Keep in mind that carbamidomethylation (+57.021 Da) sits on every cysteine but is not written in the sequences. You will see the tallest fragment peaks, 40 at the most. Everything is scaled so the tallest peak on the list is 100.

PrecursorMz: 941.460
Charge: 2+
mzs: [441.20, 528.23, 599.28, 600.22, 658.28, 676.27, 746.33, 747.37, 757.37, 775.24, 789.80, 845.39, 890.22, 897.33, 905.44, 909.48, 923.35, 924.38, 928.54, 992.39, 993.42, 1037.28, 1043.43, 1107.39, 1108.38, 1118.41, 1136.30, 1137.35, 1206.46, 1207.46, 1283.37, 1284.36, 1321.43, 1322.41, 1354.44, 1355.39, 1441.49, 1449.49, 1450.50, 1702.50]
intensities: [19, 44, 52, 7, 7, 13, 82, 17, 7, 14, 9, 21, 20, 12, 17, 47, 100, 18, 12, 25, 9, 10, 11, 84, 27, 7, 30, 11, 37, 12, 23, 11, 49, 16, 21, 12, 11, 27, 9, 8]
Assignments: 441.20 y_3, 528.23 y_4, 599.28 y_5, 746.33 y_6, 845.39 y_7, 992.39 y_8, 1107.39 y_9, 1206.46 y_10, 1321.43 y_11, 1449.49 y_12, 789.80 y_13²⁺, 676.27 b_6, 775.24 b_7, 890.22 b_8, 1037.28 b_9, 1136.30 b_10, 1283.37 b_11, 1354.44 b_12, 1441.49 b_13, 658.28 b_6-H2O, 757.37 b_7-H2O, 1118.41 b_10-H2O, 600.22 y_5 M+1, 747.37 y_6 M+1, 993.42 y_8 M+1, 1108.38 y_9 M+1, 1137.35 b_10 M+1, 1207.46 y_10 M+1, 1284.36 b_11 M+1, 1322.41 y_11 M+1, 1355.39 b_12 M+1, 1450.50 y_12 M+1
Ranking:
1. FGVEQDVDM[Oxidation]VFASFIR[Label:13C(6)] (prob. 99%)
Bonds covered: 11 of 15; From protein: Pyruvate kinase PKM (PKM, P14618); Location: 231-246; Observed mass: 1880.905 Da

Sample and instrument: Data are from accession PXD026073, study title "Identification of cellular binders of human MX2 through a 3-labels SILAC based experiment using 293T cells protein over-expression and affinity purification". This one is from Homo sapiens. Sample conditions: strain: 293T; material: cell lysate; extract: streptavidin affinity purification. The protease used was trypsin. The data come from LTQ Orbitrap Velos. Fragments were measured at unit resolution, so match them within 0.5 m/z.